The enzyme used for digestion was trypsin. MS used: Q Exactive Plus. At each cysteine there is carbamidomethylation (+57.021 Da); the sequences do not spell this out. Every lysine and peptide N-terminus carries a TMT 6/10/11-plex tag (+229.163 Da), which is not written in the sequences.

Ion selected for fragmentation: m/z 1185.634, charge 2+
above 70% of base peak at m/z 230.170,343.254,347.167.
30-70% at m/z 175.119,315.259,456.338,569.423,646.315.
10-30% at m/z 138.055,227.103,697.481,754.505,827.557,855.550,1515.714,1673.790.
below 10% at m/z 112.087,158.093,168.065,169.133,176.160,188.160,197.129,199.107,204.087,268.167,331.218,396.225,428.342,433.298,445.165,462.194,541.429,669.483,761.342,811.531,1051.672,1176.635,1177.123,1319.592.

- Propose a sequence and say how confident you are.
  * ILLQGTPVAQMVEDAIDGDR [very strong]

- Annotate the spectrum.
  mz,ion
175.119,y1
347.167,y3
462.194,y4
646.315,y6
761.342,y7
1319.592,y12
1515.714,y14
1673.790,y16
343.254,b1
456.338,b2
569.423,b3
697.481,b4
754.505,b5
855.550,b6
1051.672,b8
158.093,y1-NH3
445.165,y4-NH3
315.259,a1
428.342,a2
541.429,a3
669.483,a4
827.557,a6
1176.635,p-H2O^2
1177.123,p-NH3^2
169.133,PV-CO internal
197.129,PV internal
199.107,TP internal
268.167,PVA internal
396.225,PVAQ internal
112.087,imm(R-NH3)
230.170,intact tag